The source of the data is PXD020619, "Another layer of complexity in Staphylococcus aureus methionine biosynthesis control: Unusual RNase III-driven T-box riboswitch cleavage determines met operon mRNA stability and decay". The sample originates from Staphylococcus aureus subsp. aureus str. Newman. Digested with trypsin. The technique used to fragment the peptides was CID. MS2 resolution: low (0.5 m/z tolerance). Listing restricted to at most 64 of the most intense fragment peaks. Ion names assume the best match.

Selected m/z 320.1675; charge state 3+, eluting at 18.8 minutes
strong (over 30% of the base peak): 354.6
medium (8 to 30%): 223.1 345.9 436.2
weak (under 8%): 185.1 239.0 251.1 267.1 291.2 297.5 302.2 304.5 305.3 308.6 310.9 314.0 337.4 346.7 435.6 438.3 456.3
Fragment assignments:
y4++ 297.5
y5++ 354.6
y6++ 436.2
b2 251.1
a2 223.1
Top candidate: SYNC[Carbamidomethyl]LK[Label:13C(6)15N(2)]R[Label:13C(6)15N(4)] (high)
Formula: C27[13C]12H65N7[15N]6O12S
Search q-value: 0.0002
Protein: DNA-directed RNA polymerase subunit alpha (rpoA, A6QJ66)
Protein positions: 262-268
Neutral mass: 957.481 Da
Order not fixed by the main ion series: C4-R7